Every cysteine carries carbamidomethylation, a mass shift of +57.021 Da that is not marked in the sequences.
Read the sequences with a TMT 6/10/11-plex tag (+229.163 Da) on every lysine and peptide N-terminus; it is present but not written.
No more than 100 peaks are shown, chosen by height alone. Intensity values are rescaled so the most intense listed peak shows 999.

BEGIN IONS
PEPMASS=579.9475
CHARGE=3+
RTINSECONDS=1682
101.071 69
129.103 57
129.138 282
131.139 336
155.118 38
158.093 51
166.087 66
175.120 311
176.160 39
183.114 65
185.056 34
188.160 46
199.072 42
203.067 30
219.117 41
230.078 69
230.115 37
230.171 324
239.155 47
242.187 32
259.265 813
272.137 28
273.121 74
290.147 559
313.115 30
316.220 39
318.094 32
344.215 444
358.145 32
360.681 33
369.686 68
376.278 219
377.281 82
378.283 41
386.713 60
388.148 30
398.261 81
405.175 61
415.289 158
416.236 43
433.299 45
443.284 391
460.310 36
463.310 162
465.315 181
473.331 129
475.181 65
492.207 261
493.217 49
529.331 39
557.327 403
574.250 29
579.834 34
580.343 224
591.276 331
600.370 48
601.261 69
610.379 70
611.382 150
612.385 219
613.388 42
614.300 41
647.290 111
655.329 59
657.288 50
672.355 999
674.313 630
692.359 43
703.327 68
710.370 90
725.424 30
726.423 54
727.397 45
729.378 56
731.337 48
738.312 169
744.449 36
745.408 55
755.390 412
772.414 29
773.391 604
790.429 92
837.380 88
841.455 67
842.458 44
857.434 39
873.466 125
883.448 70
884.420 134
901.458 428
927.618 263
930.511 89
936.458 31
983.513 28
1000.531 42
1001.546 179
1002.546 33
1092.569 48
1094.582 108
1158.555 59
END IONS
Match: NVNDTQVM(+15.99)VSDDR (confidence 99%)
Mods: oxidation on M8 | Elemental formula: C66[13C]4H117N20[15N]O28S | Calculated monoisotopic mass: 1736.8202 Da | Intensity explained: 56% | Backbone bonds with an ion: 11 of 12 | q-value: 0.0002 | Neutral mass: 1736.821 Da | Stretches of unproven order: T5-Q6
Marked peaks: 101.071 is imm(Q); 129.138 is reporter; 131.139 is reporter; 158.093 is y1-NH3; 175.120 is y1; 185.056 is int. SD-H2O; 203.067 is int. SD; 230.078 is int. ND; 230.115 is int. TQ; 230.171 is intact tag; 272.137 is y2-H2O; 273.121 is y2-NH3; 290.147 is y2; 316.220 is a1; 318.094 is int. SDD; 344.215 is b1; 388.148 is y3-NH3; 405.175 is y3; 415.289 is a2; 443.284 is b2; 475.181 is y4-NH3; 492.207 is y4; 529.331 is a3; 557.327 is b3; 574.250 is y5-NH3; 591.276 is y5; 655.329 is b4-NH3; 672.355 is b4; 674.313 is y6-CH4SO; 738.312 is y6; 755.390 is b5-H2O; 837.380 is y7; 873.466 is a6; 883.448 is b6-H2O; 901.458 is b6; 983.513 is b7-NH3; 1000.531 is b7

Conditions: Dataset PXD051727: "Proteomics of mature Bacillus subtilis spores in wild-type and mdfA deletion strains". Sample organism: Bacillus subtilis PY79. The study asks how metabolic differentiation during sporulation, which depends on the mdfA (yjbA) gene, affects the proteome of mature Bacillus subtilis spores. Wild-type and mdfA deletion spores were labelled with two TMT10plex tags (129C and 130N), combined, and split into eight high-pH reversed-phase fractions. Sample details: strain: PY79; material: mature spores; extract: high pH reversed-phase peptide fraction; fraction: 1. The enzyme used for digestion was trypsin. Measured on Orbitrap Fusion.